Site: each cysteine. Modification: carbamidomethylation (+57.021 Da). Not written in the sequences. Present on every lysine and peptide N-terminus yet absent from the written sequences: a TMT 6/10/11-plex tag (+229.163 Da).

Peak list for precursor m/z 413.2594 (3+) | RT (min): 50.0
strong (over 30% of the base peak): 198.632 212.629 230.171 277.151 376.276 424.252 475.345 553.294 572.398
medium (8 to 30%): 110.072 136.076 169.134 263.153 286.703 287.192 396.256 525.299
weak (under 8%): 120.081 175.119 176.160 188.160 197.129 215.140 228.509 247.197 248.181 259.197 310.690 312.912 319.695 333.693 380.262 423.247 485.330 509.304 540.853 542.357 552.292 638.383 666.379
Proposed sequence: GHELPVK
Estimated confidence: 0.90
Other candidates: GHEIPVK, 0.10
The I/L forms fit the peaks equally well.
Chemical formula: C51[13C]8H98N12[15N]2O14; Theoretical neutral mass: 1236.7596 Da; Explained intensity: 83%; Backbone bonds with an ion: 6 of 6; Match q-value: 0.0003; Measured neutral mass: 1236.756 Da; Residues whose order the peaks leave open: none
Ions assigned for the first candidate:
- y1, 376.276
- y2, 475.345
- y3, 572.398
- y3^2, 286.703
- b1, 287.192
- b2, 424.252
- b2^2, 212.629
- b3, 553.294
- b3^2, 277.151
- b4, 666.379
- b4^2, 333.693
- a1, 259.197
- a2, 396.256
- a3, 525.299
- a4, 638.383
- int. PV-CO, 169.134
- int. PV, 197.129
- immonium H, 110.072
- tag ion, 230.171

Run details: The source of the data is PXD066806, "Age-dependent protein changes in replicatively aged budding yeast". Source species: Saccharomyces cerevisiae. Sample conditions: strain: BY4743 (diploid); material: isolated nuclei. Proteins were cut into peptides with trypsin. What were the spectra measured on? Q Exactive.